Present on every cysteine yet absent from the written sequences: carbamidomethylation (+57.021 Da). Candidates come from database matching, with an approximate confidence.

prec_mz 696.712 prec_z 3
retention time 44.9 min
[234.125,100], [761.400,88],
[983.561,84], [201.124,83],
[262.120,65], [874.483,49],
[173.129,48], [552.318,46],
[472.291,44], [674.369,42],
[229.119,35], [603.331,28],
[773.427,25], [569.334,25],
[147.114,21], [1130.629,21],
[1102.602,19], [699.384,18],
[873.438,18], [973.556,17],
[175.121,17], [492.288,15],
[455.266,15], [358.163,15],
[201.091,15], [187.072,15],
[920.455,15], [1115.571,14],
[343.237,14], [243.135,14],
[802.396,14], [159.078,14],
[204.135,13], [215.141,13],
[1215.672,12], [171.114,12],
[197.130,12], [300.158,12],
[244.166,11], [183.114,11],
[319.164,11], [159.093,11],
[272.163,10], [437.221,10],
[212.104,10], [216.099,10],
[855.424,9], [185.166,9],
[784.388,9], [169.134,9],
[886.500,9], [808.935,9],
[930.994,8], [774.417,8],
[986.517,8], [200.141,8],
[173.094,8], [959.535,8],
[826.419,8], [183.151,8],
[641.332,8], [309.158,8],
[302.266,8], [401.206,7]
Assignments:
159.078: int SA
171.114: int VA
173.129: a2
175.121: y1
183.114: b2-H2O
201.124: b2
215.141: int IE-CO
216.099: int SQ
229.119: int EV
243.135: int IE
244.166: a3
272.163: b3
401.206: b4
455.266: y4-NH3
472.291: y4
603.331: y5
674.369: y6
761.400: y7
784.388: b8-H2O
802.396: b8
855.424: b9-H2O
873.438: b9
874.483: y8
973.556: y9
986.517: b10
1102.602: y10
1115.571: b11
1215.672: y11
Candidates, best first: {"SLAESSQVAIEVLSAMPTVR": "near certain"}
Mods: none; Molecular formula: C89H154N24O31S; Calculated monoisotopic mass: 2087.0933 Da; Share of listed intensity explained: 49%; Order taken from the database: S1-L2, S5-V8, P17-V19

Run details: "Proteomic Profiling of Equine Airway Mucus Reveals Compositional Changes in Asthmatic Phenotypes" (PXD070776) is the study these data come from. The origin of the sample is Equus caballus. Recorded for this sample: material: airway mucus from bronchoalveolar lavage fluid; extract: Alcian Blue precipitated mucus pellet, FASP tryptic digest. Proteolysis was carried out with trypsin. How were the spectra acquired? On Q Exactive HF, using HCD.